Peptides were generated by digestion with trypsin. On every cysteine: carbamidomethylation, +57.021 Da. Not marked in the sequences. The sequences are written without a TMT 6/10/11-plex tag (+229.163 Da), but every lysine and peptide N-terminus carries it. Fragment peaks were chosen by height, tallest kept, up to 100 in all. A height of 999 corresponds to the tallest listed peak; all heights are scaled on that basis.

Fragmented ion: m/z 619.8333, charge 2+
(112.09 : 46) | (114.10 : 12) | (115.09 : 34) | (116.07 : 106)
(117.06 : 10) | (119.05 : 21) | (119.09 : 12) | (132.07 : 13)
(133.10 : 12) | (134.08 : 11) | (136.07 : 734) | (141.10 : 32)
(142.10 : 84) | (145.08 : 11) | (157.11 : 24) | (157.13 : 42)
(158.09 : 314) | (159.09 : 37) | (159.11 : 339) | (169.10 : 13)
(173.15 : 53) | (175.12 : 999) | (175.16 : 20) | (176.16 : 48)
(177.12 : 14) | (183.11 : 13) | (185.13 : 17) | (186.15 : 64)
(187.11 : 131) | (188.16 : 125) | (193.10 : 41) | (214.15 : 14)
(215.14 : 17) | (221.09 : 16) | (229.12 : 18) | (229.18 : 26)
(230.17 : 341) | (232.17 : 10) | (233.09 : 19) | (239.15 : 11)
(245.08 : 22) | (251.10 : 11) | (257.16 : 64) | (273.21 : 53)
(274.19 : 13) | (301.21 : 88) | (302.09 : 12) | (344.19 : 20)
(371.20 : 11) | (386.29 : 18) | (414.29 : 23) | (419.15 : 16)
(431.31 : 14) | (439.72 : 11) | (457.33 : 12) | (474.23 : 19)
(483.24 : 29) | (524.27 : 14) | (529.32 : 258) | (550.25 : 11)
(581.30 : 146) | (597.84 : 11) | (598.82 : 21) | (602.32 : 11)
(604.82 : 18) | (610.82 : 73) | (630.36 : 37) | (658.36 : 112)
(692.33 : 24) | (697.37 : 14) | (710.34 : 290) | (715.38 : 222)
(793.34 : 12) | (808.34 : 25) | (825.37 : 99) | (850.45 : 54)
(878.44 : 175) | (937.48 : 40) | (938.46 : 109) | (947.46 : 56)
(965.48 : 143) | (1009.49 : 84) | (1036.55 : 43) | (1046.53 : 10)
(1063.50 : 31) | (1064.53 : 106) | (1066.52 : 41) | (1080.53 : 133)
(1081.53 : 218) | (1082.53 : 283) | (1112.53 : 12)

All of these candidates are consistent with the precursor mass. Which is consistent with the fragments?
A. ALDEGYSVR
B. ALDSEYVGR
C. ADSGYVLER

Final answer: A, ALDEGYSVR. How many b and y ions does each candidate match? 13 for A, 8 for B and 4 for C.

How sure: 99%
Fragment matches: 175.12 (y1 +R) | 274.19 (y2 +V) | 581.30 (y5 +GYS) | 710.34 (y6 +E) | 825.37 (y7 +D) | 938.46 (y8 +L) | 301.21 (b1 +A) | 414.29 (b2 +L) | 529.32 (b3 +D) | 658.36 (b4 +E) | 715.38 (b5 +G) | 878.44 (b6 +Y) | 965.48 (b7 +S) | 157.11 (y1-H2O) | 158.09 (y1-NH3) | 257.16 (y2-NH3) | 344.19 (y3-NH3) | 692.33 (y6-H2O) | 808.34 (y7-NH3) | 697.37 (b5-H2O) | 947.46 (b7-H2O) | 1046.53 (b8-H2O) | 273.21 (a1) | 386.29 (a2) | 630.36 (a4) | 850.45 (a6) | 937.48 (a7) | 610.82 (prec-H2O++) | 159.11 (int(SV-CO)) | 169.10 (int(SV-H2O)) | 187.11 (int(SV)) | 193.10 (int(GY-CO)) | 221.09 (int(GY)) | 233.09 (int(YS-H2O)) | 245.08 (int(DE)) | 251.10 (int(YS)) | 302.09 (int(DEG)) | 112.09 (immonium R-NH3) | 136.07 (immonium Y) | 230.17 (cleaved tag)